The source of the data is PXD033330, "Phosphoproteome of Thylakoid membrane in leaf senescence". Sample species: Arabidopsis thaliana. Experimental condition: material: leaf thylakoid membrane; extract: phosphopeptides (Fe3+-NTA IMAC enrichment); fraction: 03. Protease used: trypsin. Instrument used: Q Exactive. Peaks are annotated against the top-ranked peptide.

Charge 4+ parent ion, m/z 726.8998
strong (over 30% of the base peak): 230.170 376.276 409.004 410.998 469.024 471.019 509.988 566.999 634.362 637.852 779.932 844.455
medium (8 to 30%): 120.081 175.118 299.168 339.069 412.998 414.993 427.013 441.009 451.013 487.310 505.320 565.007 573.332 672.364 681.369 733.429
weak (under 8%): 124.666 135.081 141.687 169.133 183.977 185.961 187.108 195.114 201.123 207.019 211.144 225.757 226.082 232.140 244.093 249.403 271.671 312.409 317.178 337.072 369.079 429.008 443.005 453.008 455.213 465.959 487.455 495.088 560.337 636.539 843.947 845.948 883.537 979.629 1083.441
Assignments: 376.276 (y_1) | 505.320 (y_2) | 634.362 (y_3) | 733.429 (y_4) | 573.332 (b_6++) | 637.852 (b_7++) | 681.369 (b_8++) | 843.947 (b_11++) | 487.310 (y_2-H2O) | 672.364 (b_8-H2O++) | 230.170 (cleaved tag)
Plausible peptides:
#1 (tmt)-TEQAK(tmt)EESPVEEAVSVVEEK(tmt) (confidence 0.90)
Modifications: a TMT 6/10/11-plex tag on the N-terminus, a TMT 6/10/11-plex tag on K5 and a TMT 6/10/11-plex tag on K20
Chemical formula: C117[13C]12H213N26[15N]3O45
Calculated monoisotopic mass: 2903.5584 Da
Precursor mass error: +4.0 ppm
Matched intensity: 24%
Bonds covered: 8 of 19
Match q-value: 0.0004
Precursor neutral mass: 2903.570 Da
Order taken from the database: T1-E6, P9-E11, E12-V16